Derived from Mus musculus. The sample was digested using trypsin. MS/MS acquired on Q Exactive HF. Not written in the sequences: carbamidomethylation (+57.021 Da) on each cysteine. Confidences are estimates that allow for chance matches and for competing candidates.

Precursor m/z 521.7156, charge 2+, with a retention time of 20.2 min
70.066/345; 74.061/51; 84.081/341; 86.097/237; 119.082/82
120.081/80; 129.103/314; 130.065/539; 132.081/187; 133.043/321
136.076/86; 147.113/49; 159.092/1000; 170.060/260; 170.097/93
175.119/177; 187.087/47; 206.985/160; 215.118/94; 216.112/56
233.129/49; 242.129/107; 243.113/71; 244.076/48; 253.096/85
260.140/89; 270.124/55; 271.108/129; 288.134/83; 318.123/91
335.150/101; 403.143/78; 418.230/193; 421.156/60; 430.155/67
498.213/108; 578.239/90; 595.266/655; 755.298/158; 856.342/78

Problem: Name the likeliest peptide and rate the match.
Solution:
- WTCPYCR (99%)

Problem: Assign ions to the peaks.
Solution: Imm-W 159.092 | y4 595.266 | Imm-P 70.066 | Imm-C(cam) 133.043 | y1 175.119 | y5 755.298 | y3 498.213 | y2 335.150 | y2-17 318.123 | y4-17 578.239 | a2 260.140 | Imm-Y 136.076 | b2 288.134 | y6 856.342 | b3-18 430.155 | int. CPY 421.156 | b2-18 270.124 | Imm-T 74.061